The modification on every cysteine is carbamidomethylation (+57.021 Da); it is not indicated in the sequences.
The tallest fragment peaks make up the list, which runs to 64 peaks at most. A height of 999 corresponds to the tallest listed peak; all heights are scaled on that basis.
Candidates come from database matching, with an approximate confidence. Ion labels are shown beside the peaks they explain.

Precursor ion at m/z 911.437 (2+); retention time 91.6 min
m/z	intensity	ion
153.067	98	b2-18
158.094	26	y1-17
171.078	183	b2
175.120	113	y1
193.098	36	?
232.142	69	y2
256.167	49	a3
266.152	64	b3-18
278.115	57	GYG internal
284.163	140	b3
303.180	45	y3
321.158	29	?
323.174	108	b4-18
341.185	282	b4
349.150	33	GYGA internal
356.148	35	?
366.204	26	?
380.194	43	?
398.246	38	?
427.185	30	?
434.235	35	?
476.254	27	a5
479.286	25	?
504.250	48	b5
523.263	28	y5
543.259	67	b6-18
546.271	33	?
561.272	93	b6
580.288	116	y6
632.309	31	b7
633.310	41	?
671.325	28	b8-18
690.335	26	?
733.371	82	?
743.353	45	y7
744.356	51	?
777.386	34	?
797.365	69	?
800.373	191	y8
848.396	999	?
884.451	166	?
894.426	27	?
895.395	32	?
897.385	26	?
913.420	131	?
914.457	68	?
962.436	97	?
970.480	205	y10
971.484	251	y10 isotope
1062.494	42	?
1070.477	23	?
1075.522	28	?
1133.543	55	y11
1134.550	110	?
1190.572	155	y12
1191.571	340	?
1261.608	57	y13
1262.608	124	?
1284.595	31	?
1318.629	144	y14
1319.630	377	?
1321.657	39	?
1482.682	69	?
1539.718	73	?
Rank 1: [+42.0106]-AGLGYGAGYGLGYGGYAGR
Posterior probability: 75%
Not ruled out: something else (prob. 25%)
Observed mass: 1820.859 Da

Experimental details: Species sampled: Bombyx mori. Recorded for this sample: material: whole animal; time: egg, freshly laid (white); stage: egg. Proteins were proteolysed with trypsin. Data were collected with HCD fragmentation on Orbitrap Exploris 480.